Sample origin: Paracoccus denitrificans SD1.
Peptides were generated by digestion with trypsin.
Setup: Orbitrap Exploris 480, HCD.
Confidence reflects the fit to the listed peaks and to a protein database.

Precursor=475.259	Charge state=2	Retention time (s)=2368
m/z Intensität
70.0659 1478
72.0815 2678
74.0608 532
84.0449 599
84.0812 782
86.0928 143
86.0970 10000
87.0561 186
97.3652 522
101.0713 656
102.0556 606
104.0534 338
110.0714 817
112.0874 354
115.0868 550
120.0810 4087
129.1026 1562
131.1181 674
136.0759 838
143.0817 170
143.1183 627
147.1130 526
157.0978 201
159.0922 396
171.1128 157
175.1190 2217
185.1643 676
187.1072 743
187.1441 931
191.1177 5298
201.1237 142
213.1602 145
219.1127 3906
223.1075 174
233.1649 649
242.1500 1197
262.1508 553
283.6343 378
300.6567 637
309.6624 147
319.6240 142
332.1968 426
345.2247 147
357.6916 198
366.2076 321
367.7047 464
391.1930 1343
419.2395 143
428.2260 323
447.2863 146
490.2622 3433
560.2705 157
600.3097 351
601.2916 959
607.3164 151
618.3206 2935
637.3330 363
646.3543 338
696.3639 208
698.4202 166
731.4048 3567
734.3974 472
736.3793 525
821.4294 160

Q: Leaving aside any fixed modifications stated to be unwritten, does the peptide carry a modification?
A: No, there is none to report.

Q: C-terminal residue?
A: R, arginine.

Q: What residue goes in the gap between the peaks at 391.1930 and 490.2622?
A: The gap comes to 99.0692. The residue that fits is valine (V), residue mass 99.0684.

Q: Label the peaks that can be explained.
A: y1 +R = 175.1190 | y3 +TD = 391.1930 | y4 +V = 490.2622 | y5 +Q = 618.3206 | y5^2 = 309.6624 | y6 +L = 731.4048 | y6^2 = 366.2076 | b2 +AF = 219.1127 | b3 +L = 332.1968 | y5-H2O = 600.3097 | y5-NH3 = 601.2916 | y5-H2O^2 = 300.6567 | y6-NH3^2 = 357.6916 | a2 = 191.1177 | internal VT = 201.1237 | internal LQ = 242.1500 | Imm-V = 72.0815 | Imm-T = 74.0608 | Imm-Q-NH3 = 84.0449 | Imm-L/I = 86.0970 | Imm-Q = 101.0713 | Imm-R-NH3 = 112.0874 | Imm-F = 120.0810

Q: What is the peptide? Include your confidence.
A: AFLQVTDR
Confidence in the match: firm

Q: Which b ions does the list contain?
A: b2 and b3.